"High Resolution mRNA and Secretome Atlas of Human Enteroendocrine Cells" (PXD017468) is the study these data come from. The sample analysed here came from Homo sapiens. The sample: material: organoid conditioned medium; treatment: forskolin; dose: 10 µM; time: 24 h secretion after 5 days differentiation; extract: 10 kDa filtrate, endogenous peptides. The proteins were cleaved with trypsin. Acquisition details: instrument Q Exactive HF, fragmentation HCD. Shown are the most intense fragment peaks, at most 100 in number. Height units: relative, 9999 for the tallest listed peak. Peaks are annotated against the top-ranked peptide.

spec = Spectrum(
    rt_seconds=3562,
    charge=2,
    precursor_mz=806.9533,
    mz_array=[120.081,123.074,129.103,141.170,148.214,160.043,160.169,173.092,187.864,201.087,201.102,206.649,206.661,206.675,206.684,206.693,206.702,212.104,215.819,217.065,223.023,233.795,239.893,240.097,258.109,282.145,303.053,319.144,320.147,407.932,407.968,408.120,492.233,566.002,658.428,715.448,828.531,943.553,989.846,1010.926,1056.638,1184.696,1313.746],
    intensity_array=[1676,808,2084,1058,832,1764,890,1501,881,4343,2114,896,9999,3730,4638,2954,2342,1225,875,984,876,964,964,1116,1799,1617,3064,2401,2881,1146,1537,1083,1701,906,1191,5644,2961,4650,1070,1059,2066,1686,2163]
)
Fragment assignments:
y6+	658.428
y7+	715.448
y8+	828.531
y9+	943.553
y10+	1056.638
y11+	1184.696
y12+	1313.746
b2+	201.087
b3-H2O+	282.145
a2+	173.092
First choice: EAVEQIDIGGVTLLR
Assignment confidence: firm, 99%
Elemental formula: C70H121N19O24
Calculated monoisotopic mass: 1611.8832 Da
Protein match: Bifunctional purine biosynthesis protein ATIC (ATIC, P31939)
Residues: 119-133
Measured neutral mass: 1611.892 Da
Termini: one end was not made by the enzyme